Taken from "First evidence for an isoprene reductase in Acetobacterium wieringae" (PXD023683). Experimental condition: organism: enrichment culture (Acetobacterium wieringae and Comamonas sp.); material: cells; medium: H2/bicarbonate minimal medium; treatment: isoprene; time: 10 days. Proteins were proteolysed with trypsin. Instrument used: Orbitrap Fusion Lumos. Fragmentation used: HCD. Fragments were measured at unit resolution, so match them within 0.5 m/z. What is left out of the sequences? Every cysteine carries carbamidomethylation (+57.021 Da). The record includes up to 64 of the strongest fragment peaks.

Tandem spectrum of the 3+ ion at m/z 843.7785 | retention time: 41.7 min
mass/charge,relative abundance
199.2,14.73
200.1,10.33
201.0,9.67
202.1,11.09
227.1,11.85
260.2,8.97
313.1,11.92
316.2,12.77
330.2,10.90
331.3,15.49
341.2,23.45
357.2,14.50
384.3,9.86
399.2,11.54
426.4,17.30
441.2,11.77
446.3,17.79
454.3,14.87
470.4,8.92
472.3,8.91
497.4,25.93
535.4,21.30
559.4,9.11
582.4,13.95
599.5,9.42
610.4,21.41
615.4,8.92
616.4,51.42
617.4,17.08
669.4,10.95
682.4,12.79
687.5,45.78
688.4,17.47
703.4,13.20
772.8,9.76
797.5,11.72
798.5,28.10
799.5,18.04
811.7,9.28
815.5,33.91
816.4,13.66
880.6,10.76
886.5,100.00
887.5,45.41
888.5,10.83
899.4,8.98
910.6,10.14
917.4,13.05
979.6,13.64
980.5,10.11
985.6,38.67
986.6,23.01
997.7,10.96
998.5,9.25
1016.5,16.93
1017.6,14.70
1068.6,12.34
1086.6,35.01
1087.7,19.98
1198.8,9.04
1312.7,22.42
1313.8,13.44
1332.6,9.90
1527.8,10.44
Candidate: IIGGIGVSGGSVAEDMTVAQAGLDALK (possible); alternatively IIGGIGVSGGSVAEDMTVAQAGLDAIK (possible)
The sequence fits with Ile and with Leu.
Fragment assignments (best match):
m/z 260.2: y(2)
m/z 331.3: y(3)
m/z 446.3: y(4)
m/z 559.4: y(5)
m/z 616.4: y(6)
m/z 687.5: y(7)
m/z 815.5: y(8)
m/z 886.5: y(9)
m/z 985.6: y(10)
m/z 1086.6: y(11)
m/z 1332.6: y(13)
m/z 917.4: y(19)^2
m/z 227.1: b(2)
m/z 341.2: b(4)
m/z 454.3: b(5)
m/z 610.4: b(7)
m/z 997.7: b(12)
m/z 1068.6: b(13)
m/z 599.5: b(14)^2
m/z 1312.7: b(15)
m/z 797.5: y(8)-H2O
m/z 798.5: y(8)-NH3
m/z 880.6: b(11)-H2O
m/z 979.6: b(12)-H2O
m/z 199.2: a(2)
m/z 426.4: a(5)
m/z 582.4: a(7)
m/z 669.4: y(7)-H2O or a(8)
m/z 617.4: y(6)+i
m/z 688.4: y(7)+i
m/z 799.5: y(8)-NH3+i
m/z 887.5: y(9)+i
m/z 980.5: b(12)-H2O+i
m/z 986.6: y(10)+i
m/z 1087.7: y(11)+i
m/z 1313.8: b(15)+i